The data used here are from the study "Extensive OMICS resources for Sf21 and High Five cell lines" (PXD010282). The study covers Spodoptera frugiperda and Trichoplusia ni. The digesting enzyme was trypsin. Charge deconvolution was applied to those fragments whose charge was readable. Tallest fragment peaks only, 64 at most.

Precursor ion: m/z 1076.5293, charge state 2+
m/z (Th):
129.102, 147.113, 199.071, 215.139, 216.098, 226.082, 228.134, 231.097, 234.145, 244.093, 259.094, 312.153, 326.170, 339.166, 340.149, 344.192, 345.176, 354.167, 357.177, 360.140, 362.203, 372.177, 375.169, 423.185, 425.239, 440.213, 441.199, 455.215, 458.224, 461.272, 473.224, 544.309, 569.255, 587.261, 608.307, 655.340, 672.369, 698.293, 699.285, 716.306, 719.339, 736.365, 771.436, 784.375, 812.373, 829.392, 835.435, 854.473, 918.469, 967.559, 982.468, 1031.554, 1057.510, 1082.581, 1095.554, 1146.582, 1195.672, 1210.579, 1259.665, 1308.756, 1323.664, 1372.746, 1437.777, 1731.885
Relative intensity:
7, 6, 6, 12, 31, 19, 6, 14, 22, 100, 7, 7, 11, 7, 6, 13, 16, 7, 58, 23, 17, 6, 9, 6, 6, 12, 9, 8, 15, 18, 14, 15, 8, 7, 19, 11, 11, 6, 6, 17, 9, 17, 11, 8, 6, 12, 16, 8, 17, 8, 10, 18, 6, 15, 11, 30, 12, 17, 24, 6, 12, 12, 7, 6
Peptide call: NEITEELLDLM[+15.9949]VQM[+15.9949]VQSK
Confidence in the match: confident
Modifications: oxidation on M11 and oxidation on M14
Molecular formula: C90H154N22O34S2
Precursor error: +0.1 ppm
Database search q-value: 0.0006
Neutral mass: 2151.044 Da
Matched peaks: 147.113 -> y1 | 234.145 -> y2 | 362.203 -> y3 | 461.272 -> y4 | 608.307 -> y5 | 736.365 -> y6 | 835.435 -> y7 | 982.468 -> y8 | 1095.554 -> y9 | 1210.579 -> y10 | 1323.664 -> y11 | 244.093 -> b2 | 357.177 -> b3 | 458.224 -> b4 | 587.261 -> b5 | 716.306 -> b6 | 829.392 -> b7 | 1057.510 -> b9 | 129.102 -> y1-H2O | 344.192 -> y3-H2O | 345.176 -> y3-NH3 | 544.309 -> y5-CH4SO | 672.369 -> y6-CH4SO | 719.339 -> y6-NH3 | 771.436 -> y7-CH4SO | 918.469 -> y8-CH4SO | 1031.554 -> y9-CH4SO | 1146.582 -> y10-CH4SO | 1259.665 -> y11-CH4SO | 1372.746 -> y12-CH4SO | 1731.885 -> y15-CH4SO | 226.082 -> b2-H2O | 339.166 -> b3-H2O | 340.149 -> b3-NH3 | 440.213 -> b4-H2O | 441.199 -> b4-NH3 | 569.255 -> b5-H2O | 698.293 -> b6-H2O | 699.285 -> b6-NH3 | 812.373 -> b7-NH3 | 216.098 -> a2 | 215.139 -> internal IT | 228.134 -> internal VQ | 231.097 -> internal TE | 259.094 -> internal EE | 354.167 -> internal EEL-H2O | 360.140 -> internal TEE | 372.177 -> internal EEL | 375.169 -> internal M[+15.9949]VQ | 473.224 -> internal EITE